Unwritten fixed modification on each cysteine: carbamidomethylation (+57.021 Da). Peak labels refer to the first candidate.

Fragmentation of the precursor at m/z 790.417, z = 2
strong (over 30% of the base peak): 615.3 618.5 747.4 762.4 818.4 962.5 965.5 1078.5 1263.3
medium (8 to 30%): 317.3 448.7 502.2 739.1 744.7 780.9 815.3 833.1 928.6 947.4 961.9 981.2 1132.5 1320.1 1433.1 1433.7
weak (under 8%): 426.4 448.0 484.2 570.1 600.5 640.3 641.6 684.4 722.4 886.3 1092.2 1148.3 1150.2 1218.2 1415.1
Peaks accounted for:
m/z 317.3: y3
m/z 618.5: y6
m/z 747.4: y7
m/z 818.4: y8
m/z 965.5: y9
m/z 1078.5: y10
m/z 502.2: b5
m/z 615.3: b6
m/z 762.4: b7
m/z 833.1: b8
m/z 962.5: b9
m/z 1132.5: b11
m/z 1433.7: b14
m/z 600.5: y6-H2O
m/z 947.4: y9-H2O
m/z 484.2: b5-H2O
m/z 815.3: b8-H2O
Possible peptides:
- LMDAALFAEGLMGLK | 99%
Mods: none | Chemical formula: C71H118N16O20S2 | Theoretical neutral mass: 1578.8150 Da | Bond coverage: 8 of 14 | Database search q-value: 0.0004 | From protein: Acetate CoA-transferase YdiF (ydiF, A0A136WE04) | Measured neutral mass: 1578.819 Da | Order not fixed by the main ion series: L1-A5, G10-L11, G13-L14

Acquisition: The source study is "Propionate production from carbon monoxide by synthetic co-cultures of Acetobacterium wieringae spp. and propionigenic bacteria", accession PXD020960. The study's record names Acetobacterium wieringae and Anaerotignum neopropionicum DSM 3847. Conditions of this sample: strain: Acetobacterium wieringae strain JM + Anaerotignum neopropionicum DSM 3847; material: cell pellet; treatment: carbon monoxide with 20 mM acetate; medium: basal medium with 1 mM formate, 0.1 g/L yeast extract, 20 mM acetate, CO/N2/CO2 (50:30:20) headspace; time: day 15; extract: SDS lysate, in-gel trypsin digest; fraction: gel slice 1. The digesting enzyme was trypsin. Instrument: LTQ Orbitrap; fragmentation: CID. Fragment tolerance: 0.5 m/z.